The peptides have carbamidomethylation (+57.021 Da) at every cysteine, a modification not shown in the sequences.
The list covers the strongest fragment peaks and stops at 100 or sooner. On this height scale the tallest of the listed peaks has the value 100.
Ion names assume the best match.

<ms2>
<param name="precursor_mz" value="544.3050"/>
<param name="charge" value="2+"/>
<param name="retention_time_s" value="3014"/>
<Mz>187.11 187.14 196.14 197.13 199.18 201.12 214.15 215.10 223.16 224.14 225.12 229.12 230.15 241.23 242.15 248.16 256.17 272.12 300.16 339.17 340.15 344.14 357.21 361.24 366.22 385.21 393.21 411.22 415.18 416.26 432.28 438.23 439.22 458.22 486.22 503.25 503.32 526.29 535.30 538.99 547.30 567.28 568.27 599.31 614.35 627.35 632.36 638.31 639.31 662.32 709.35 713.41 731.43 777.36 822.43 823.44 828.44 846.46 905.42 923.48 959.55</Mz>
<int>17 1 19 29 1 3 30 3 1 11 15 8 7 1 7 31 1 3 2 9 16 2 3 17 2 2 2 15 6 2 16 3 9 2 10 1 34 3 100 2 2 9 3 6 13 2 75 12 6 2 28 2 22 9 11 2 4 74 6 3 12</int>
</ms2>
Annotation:
| m/z | ion |
|---|---|
| 187.11 | internal DV-CO |
| 201.12 | internal LD-CO |
| 214.15 | a2 |
| 215.10 | internal DV |
| 224.14 | b2-H2O |
| 225.12 | b2-NH3 |
| 229.12 | internal LD |
| 230.15 | y2-H2O |
| 242.15 | b2 |
| 248.16 | y2 |
| 272.12 | internal EAA |
| 300.16 | internal VEA |
| 339.17 | b3-H2O |
| 340.15 | b3-NH3 |
| 344.14 | internal DVE |
| 357.21 | y7-H2O^2 |
| 361.24 | y3 |
| 366.22 | y7^2 |
| 385.21 | internal EAAL |
| 415.18 | internal DVEA |
| 432.28 | y4 |
| 438.23 | b4-H2O |
| 439.22 | b4-NH3 |
| 503.32 | y5 |
| 535.30 | precursor-H2O^2 |
| 567.28 | b5-H2O |
| 614.35 | y6-H2O |
| 632.36 | y6 |
| 638.31 | b6-H2O |
| 709.35 | b7-H2O |
| 731.43 | y7 |
| 828.44 | y8-H2O |
| 846.46 | y8 |
| 923.48 | b9-H2O |
| 959.55 | y9 |
Hits:
#1 QLDVEAALTK (99%)
Molecular formula: C47H82N12O17 | Theoretical neutral mass: 1086.5921 Da | Precursor error: +3.1 ppm | Share of listed intensity explained: 81% | Organism: Homo sapiens | Order taken from the database: T9-K10

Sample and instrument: The sample originates from Homo sapiens. The protein sample was treated with trypsin for digestion. Precursor fragmentation: HCD.